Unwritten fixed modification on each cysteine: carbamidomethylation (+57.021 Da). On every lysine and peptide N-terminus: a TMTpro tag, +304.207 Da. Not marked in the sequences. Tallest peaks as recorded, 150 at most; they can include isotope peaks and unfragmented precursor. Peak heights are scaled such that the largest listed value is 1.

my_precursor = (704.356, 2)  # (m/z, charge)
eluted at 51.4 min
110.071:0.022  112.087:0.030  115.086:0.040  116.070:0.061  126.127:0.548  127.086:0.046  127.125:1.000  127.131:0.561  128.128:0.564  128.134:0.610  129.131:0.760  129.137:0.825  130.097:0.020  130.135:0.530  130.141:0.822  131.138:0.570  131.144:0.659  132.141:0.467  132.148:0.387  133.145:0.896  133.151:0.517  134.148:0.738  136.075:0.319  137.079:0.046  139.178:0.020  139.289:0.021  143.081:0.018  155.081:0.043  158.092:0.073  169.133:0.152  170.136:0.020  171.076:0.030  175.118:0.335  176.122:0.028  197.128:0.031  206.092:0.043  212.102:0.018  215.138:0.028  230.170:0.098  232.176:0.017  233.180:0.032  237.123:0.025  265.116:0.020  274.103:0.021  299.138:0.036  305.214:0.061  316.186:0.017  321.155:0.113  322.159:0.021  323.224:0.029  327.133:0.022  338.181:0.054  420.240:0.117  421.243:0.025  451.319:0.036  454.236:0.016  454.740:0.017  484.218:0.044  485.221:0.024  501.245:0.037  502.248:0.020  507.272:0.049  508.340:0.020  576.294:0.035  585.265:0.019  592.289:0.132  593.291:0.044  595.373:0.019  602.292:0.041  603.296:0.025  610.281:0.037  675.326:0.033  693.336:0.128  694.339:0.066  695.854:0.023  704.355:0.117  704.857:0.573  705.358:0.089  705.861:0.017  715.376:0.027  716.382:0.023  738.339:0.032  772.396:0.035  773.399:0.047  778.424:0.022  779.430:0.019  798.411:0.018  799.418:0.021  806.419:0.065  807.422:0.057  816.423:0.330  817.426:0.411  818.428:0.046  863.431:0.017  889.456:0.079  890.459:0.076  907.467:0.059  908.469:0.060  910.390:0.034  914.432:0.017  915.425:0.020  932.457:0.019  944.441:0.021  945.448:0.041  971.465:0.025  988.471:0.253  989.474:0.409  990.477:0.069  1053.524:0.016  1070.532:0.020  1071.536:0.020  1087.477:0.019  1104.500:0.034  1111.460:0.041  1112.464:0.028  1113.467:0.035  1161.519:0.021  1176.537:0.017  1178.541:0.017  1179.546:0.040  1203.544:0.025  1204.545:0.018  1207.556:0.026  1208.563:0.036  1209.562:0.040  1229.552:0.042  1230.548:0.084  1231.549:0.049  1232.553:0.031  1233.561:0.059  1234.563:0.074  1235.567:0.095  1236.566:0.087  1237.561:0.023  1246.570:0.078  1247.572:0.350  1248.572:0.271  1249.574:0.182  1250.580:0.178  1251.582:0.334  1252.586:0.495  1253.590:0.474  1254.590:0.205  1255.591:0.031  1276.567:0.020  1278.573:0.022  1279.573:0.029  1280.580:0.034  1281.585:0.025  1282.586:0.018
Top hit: DGN[Deamidated]TLTYYR - very high
PTMs: deamidation on N3 | Theoretical neutral mass: 1406.7002 Da | Explained intensity: 67% | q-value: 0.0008 | Protein match: Complement component C9 (C9, P02748) | Residues: 186-194 | Protein's organism: Homo sapiens
Ions assigned:
imm(R-NH3) 112.087
reporter 126.127
reporter 127.125
reporter 127.131
reporter 128.128
reporter 128.134
reporter 129.131
reporter 129.137
reporter 130.135
reporter 130.141
reporter 131.138
reporter 131.144
reporter 132.141
reporter 132.148
reporter 133.145
reporter 133.151
reporter 134.148
imm(Y) 136.075
imm(Y) iso1 137.079
y1-NH3 158.092
y1 175.118
y1 iso1 176.122
internal GN[Deamidated]T 274.103
intact tag 305.214
internal TLT 316.186
y2-NH3 321.155
y2-NH3 iso1 322.159
y2 338.181
b1 420.240
b1 iso1 421.243
y3-NH3 484.218
y3-NH3 iso1 485.221
y3 501.245
y3 iso1 502.248
y4-NH3 585.265
b3 592.289
b3 iso1 593.291
y4 602.292
y4 iso1 603.296
b4-H2O 675.326
b4 693.336
b4 iso1 694.339
parent^2+ 704.355
y5 715.376
y5 iso1 716.382
a5 778.424
a5 iso1 779.430
y6-H2O 798.411
b5 806.419
b5 iso1 807.422
y6 816.423
b6-H2O 889.456
b6-H2O iso1 890.459
b6 907.467
b6 iso1 908.469
y7-NH3 914.432
y8 988.471
b7 1070.532
b7 iso1 1071.536

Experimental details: Derived from Homo sapiens. Enzyme used for proteolysis: trypsin. Instrument = Orbitrap Exploris 480; fragmentation = HCD.